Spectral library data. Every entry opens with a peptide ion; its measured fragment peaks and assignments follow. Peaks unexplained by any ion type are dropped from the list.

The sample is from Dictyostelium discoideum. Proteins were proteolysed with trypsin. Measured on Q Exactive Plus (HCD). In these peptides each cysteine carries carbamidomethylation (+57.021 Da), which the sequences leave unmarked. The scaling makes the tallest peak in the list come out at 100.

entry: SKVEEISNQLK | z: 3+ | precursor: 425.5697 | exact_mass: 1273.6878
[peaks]
MZ 129.103 INT 69 y1-H2O
MZ 130.087 INT 22 y1-NH3
MZ 147.113 INT 40 y1
MZ 173.129 INT 25 internal IS-CO
MZ 201.123 INT 18 internal IS
MZ 202.082 INT 4 internal SN
MZ 215.139 INT 10 internal EI-CO
MZ 216.134 INT 11 b2
MZ 229.118 INT 4 internal VE
MZ 242.149 INT 4 internal QL
MZ 243.134 INT 5 internal EI
MZ 260.198 INT 15 y2
MZ 287.148 INT 8 b5++
MZ 295.169 INT 12 y5++
MZ 297.192 INT 4 b3-H2O
MZ 315.202 INT 4 b3
MZ 330.142 INT 10 internal SNQ
MZ 351.715 INT 4 y6++
MZ 358.164 INT 4 internal VEE
MZ 419.569 INT 5 prec-H2O+++
MZ 419.899 INT 8 prec-NH3+++
MZ 444.246 INT 4 b4
MZ 502.297 INT 17 y4
MZ 555.280 INT 11 b5-H2O
MZ 572.305 INT 8 y5-NH3
MZ 573.288 INT 55 b5
MZ 589.332 INT 100 y5
MZ 686.377 INT 10 b6
MZ 702.415 INT 4 y6
//
Posterior probability: 99%

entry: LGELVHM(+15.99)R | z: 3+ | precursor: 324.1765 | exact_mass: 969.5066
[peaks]
MZ 143.117 INT 27 a2
MZ 171.112 INT 11 b2
MZ 175.119 INT 40 y1
MZ 198.111 INT 7 y3-CH4SO++
MZ 230.110 INT 9 y3++
MZ 258.156 INT 9 y2-CH4SO
MZ 300.155 INT 31 b3
MZ 336.187 INT 25 y5++
MZ 395.217 INT 32 y3-CH4SO
MZ 397.221 INT 29 y7-CH4SO++
MZ 400.708 INT 9 y6++
MZ 429.218 INT 100 y7++
MZ 459.214 INT 33 y3
MZ 494.284 INT 26 y4-CH4SO
MZ 558.282 INT 26 y4
MZ 607.371 INT 8 y5-CH4SO
//
Posterior probability: 98%

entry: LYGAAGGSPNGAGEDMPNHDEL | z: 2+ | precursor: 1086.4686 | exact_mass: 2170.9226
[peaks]
MZ 129.066 INT 12 internal GA
MZ 136.076 INT 96 Imm-Y
MZ 200.104 INT 19 internal GAA
MZ 212.103 INT 31 internal PN
MZ 221.092 INT 39 internal YG
MZ 249.160 INT 82 a2
MZ 252.108 INT 12 internal NH
MZ 253.093 INT 36 internal HD
MZ 269.125 INT 20 internal PNG
MZ 273.120 INT 11 internal AGGS
MZ 277.155 INT 49 b2
MZ 292.129 INT 51 internal YGA
MZ 334.176 INT 85 b3
MZ 340.161 INT 10 internal PNGA
MZ 349.162 INT 18 internal PNH
MZ 363.167 INT 25 internal YGAA
MZ 377.219 INT 18 a4
MZ 382.137 INT 14 internal HDE
MZ 405.214 INT 18 b4
MZ 448.255 INT 23 a5
MZ 464.191 INT 33 internal PNHD
MZ 476.252 INT 13 b5
MZ 513.231 INT 48 y4
MZ 590.295 INT 10 b7
MZ 593.231 INT 27 internal PNHDE
MZ 627.276 INT 11 y5
MZ 659.317 INT 29 b8-H2O
MZ 677.321 INT 24 b8
MZ 707.303 INT 26 y6-NH3
MZ 724.329 INT 100 y6
MZ 748.309 INT 17 y14++
MZ 855.367 INT 50 y7
MZ 948.393 INT 20 y20++
MZ 970.398 INT 17 y8
MZ 1016.481 INT 11 b12
MZ 1020.920 INT 16 b21++
MZ 1077.469 INT 26 prec-H2O++
MZ 1077.962 INT 41 prec-NH3++
MZ 1156.459 INT 45 y10
MZ 1284.525 INT 25 y12
MZ 1448.617 INT 11 b16
MZ 1478.587 INT 11 y14-NH3
MZ 1495.616 INT 78 y14
MZ 1582.647 INT 17 y15
MZ 1696.684 INT 41 y17
//
Posterior probability: 99%